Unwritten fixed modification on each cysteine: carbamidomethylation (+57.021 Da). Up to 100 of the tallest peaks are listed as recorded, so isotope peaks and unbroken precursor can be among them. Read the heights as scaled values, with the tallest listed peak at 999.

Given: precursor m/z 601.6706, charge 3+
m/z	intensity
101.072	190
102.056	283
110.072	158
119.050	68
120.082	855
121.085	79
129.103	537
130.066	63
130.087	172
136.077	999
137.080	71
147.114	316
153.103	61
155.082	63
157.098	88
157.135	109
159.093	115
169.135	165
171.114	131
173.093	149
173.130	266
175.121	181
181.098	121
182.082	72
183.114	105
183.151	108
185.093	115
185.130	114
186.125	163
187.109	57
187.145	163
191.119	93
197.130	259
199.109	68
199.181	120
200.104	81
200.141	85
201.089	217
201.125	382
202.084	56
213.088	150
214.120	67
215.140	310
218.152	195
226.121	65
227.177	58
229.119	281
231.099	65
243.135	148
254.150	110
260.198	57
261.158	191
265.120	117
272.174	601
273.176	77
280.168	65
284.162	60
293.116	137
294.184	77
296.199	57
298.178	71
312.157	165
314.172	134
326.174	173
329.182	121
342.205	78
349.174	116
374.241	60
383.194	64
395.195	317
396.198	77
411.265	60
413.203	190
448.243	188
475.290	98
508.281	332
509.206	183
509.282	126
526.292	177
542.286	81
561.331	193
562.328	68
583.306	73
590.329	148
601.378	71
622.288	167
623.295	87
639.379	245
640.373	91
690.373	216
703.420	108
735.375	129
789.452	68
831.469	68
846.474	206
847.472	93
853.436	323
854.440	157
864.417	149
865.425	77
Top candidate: DPVTIIPTIYELTEAK (confidence 0.99)
PTMs: none; Monoisotopic mass: 1801.9713 Da; Mass error: +10.3 ppm; Backbone bonds with an ion: 11 of 15; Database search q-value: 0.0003; From protein: Tyrosine--tRNA ligase (CAALFM_C601050WA, Q59WU2); Residues: 25-40; Organism: Candida albicans
Fragment ions:
* 147.114 = y1
* 218.152 = y2
* 448.243 = y4
* 561.331 = y5
* 690.373 = y6
* 853.436 = y7
* 213.088 = b2
* 312.157 = b3
* 413.203 = b4
* 526.292 = b5
* 639.379 = b6
* 129.103 = y1-H2O
* 130.087 = y1-NH3
* 200.141 = y2-H2O
* 201.125 = y2-NH3
* 329.182 = y3-H2O
* 395.195 = b4-H2O
* 508.281 = b5-H2O
* 185.093 = a2
* 284.162 = a3
* 280.168 = internal PVT-H2O
* 298.178 = internal PVT
* 411.265 = internal PVTI
* 102.056 = E immonium
* 136.077 = Y immonium
* 137.080 = Y immonium 13C
* 396.198 = b4-H2O 13C
* 509.282 = b5-H2O 13C
* 854.440 = y7 13C

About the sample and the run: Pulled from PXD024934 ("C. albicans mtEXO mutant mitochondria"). Species of origin: Candida albicans. Conditions of this sample: material: isolated mitochondria; extract: FASP trypsin digest. Proteolysis was carried out with trypsin. MS/MS on LTQ Orbitrap Elite, fragmentation by HCD.